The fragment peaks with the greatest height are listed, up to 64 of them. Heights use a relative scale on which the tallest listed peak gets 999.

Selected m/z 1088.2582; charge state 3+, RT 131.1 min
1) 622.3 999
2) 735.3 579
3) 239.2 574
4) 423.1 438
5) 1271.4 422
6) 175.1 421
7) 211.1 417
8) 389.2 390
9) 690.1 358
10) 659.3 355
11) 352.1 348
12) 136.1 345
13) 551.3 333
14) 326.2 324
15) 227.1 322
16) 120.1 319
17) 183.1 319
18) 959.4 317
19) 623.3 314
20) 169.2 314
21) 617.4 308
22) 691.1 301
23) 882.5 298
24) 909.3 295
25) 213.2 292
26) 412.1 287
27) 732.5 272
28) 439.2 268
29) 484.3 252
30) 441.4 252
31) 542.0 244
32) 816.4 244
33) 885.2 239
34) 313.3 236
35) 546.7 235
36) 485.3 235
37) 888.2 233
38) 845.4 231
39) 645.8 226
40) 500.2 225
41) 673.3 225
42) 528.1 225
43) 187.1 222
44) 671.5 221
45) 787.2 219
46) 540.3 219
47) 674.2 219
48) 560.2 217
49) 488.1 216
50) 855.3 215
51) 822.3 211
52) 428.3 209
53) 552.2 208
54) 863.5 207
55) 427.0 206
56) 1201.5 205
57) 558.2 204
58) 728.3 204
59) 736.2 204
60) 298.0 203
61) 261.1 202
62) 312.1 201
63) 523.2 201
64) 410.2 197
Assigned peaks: [(175.1, "y1 +R"), (389.2, "y3 +TI"), (617.4, "y5 +ID"), (732.5, "y6 +D"), (845.4, "y7 +L"), (959.4, "y8 +N"), (1271.4, "y11 +PTN"), (239.2, "b2 +[Delta:H(2)C(2)]-VL"), (352.1, "b3 +L"), (423.1, "b4 +A"), (551.3, "b5 +Q"), (622.3, "b6 +A"), (735.3, "b7 +L"), (882.5, "b8 +F"), (211.1, "a2"), (120.1, "imm(F)"), (623.3, "b6 isotope"), (736.2, "b7 isotope")]
Interpretation: [Delta:H(2)C(2)]-VLLAQALFSNPDILLLDEPTNNLDIDTIR
Estimated probability: 90%
Could also be: none found
PTMs: an acetaldehyde adduct on the N-terminus
Calculated monoisotopic mass: 3261.7497 Da
Cleavages seen: 14 of 28
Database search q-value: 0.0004

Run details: The biological source of the sample is Salmonella phage SPN3US. Sample details: material: cells; medium: M9CA medium with glucose. Proteins were cut into peptides with trypsin. Data were collected on Orbitrap Fusion Lumos. Fragment m/z values are accurate only to about 0.5.